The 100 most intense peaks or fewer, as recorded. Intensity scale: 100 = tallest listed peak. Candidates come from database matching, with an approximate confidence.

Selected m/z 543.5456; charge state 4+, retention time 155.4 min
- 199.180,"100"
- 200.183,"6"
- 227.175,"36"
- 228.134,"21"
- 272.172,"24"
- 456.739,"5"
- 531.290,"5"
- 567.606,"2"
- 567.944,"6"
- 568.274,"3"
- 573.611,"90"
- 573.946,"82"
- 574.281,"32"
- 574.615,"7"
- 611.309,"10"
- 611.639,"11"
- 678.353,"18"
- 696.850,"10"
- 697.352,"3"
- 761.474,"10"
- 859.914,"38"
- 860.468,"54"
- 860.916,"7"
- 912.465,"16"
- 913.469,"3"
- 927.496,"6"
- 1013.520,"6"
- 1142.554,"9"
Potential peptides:
1) IIILPNDHLETPHFEVQR | 0.99
Mods: none; Theoretical neutral mass: 2170.1535 Da; Error: -0.1 ppm; From protein: Ribonuclease E (rne, Q88LM4); Protein positions: 467-484; Residues whose order the peaks leave open: P5-D7, H8-L9, P12-H13, E15-R18
What each peak is: 531.290 is y4 | 678.353 is y5 | 912.465 is y7 | 456.739 is y7(2+) | 1013.520 is y8 | 1142.554 is y9 | 696.850 is y11(2+) | 859.914 is y14(2+) | 573.611 is y14(3+) | 611.309 is y15(3+) | 227.175 is b2 | 199.180 is a2 | 228.134 is int(VQ) | 200.183 is a2+i | 573.946 is y14(3+)+i | 574.281 is y14(3+)+2i | 574.615 is y14(3+)+3i | 611.639 is y15(3+)+i | 697.352 is y11(2+)+i | 913.469 is y7+i

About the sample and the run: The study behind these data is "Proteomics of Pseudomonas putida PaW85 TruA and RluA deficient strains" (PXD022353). This one is from Pseudomonas putida KT2440. Recorded for this sample: strain: PaW85 (KT2440 isogenic); material: whole cells; genotype: rluA deletion; medium: M9 glucose + casamino acids; time: mid-log phase. Protease used: trypsin. Measurements were performed with LTQ Orbitrap XL as the instrument.